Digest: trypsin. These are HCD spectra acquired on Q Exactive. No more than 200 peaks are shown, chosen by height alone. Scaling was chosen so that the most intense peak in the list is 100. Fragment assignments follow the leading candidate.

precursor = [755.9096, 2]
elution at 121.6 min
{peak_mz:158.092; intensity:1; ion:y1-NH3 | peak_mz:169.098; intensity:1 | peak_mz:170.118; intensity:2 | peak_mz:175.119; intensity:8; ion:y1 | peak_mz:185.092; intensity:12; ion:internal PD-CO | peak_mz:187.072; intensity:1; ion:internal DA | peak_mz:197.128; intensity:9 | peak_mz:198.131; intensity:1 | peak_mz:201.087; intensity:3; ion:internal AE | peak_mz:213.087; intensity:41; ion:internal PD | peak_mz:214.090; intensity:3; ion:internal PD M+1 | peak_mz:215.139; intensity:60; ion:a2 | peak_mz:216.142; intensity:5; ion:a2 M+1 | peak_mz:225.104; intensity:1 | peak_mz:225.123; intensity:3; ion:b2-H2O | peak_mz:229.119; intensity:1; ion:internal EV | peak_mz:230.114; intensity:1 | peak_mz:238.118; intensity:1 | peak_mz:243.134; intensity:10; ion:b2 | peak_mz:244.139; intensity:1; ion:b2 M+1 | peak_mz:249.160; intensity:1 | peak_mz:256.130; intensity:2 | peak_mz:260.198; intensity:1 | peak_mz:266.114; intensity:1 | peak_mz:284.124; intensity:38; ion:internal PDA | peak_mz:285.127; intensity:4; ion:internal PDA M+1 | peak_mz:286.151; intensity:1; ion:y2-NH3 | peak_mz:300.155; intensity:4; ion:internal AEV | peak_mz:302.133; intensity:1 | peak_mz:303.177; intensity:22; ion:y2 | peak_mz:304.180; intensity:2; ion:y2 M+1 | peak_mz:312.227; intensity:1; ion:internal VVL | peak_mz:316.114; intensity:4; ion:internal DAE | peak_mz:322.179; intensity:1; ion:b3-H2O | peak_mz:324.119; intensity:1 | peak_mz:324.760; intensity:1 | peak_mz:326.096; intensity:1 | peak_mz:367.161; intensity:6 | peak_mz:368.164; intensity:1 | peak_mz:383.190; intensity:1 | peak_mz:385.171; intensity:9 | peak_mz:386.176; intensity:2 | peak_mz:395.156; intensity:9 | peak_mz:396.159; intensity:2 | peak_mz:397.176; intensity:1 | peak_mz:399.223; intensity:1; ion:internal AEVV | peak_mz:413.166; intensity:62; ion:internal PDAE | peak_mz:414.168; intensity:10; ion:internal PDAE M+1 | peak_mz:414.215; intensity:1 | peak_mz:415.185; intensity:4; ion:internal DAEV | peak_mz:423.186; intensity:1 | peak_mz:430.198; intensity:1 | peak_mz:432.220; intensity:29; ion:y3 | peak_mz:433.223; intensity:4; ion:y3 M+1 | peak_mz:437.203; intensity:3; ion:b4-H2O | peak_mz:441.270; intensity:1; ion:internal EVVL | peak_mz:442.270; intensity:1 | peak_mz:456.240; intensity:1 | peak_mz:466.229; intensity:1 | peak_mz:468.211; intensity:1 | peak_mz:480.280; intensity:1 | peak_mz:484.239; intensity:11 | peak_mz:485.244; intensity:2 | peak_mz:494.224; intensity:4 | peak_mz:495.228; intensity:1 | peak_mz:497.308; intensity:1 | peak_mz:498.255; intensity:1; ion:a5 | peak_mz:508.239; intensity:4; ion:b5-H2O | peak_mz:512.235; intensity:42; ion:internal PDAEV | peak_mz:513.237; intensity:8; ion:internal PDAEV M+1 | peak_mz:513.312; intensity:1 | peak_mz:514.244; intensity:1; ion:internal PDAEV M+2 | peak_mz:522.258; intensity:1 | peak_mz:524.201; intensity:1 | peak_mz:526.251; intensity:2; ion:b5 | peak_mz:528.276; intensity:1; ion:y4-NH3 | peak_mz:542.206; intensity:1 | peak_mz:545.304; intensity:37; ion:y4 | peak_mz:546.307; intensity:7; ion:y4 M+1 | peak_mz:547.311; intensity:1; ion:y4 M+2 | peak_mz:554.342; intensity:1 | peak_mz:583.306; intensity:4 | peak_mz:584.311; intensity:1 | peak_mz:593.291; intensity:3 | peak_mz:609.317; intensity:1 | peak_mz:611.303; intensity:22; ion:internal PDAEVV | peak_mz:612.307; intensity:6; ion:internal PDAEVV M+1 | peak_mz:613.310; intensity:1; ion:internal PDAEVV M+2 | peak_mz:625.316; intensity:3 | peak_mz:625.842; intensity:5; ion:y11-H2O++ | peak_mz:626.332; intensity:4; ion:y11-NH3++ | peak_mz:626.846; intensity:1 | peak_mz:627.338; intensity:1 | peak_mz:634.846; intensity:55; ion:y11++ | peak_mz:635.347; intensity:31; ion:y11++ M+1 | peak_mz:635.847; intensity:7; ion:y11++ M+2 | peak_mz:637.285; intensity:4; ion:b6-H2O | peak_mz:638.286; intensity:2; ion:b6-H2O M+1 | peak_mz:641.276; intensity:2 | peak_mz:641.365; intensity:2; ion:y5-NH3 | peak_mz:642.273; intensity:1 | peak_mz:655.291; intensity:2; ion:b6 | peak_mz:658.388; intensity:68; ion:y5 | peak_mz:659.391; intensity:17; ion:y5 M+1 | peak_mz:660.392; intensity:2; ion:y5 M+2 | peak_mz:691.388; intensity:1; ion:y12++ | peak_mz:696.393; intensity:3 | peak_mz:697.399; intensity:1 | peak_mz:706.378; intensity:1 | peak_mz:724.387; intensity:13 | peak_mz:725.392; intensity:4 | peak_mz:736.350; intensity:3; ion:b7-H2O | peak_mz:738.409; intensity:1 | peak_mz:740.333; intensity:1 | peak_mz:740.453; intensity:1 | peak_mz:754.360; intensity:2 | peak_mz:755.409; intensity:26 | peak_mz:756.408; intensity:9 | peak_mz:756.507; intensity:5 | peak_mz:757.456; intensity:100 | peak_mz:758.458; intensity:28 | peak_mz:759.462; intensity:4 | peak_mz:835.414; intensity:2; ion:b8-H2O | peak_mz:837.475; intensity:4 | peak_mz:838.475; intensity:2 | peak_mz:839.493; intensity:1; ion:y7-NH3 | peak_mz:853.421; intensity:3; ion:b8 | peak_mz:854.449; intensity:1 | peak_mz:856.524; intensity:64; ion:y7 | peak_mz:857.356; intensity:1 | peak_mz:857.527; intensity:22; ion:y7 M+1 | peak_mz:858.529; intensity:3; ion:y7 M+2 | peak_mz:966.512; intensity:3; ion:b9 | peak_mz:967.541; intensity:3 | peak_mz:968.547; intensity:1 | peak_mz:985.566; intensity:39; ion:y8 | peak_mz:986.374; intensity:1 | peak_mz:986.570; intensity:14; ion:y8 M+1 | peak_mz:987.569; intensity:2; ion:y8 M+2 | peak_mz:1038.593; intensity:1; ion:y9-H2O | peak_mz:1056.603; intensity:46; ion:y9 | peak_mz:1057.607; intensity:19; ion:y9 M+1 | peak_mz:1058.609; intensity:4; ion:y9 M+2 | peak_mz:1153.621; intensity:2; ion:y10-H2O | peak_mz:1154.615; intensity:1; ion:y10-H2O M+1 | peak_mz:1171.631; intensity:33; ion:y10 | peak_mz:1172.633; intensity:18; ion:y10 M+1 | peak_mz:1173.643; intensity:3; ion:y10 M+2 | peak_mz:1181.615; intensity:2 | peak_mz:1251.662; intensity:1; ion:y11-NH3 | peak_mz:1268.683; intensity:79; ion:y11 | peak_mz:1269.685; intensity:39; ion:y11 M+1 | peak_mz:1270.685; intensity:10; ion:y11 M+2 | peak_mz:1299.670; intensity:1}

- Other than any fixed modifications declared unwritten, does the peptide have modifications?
  The answer is no.

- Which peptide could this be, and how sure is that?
  EIPDAEVVLIEQR (confident, 99%)

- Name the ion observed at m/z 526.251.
  The identity of the m/z 526.251 peak is b5: the first 5 residues (EIPDA), charge 1+.

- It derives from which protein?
  Flavocytochrome C sulfide dehydrogenase (dhsU, O66598), residues 64 to 76.

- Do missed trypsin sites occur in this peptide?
  Missed cleavages: none.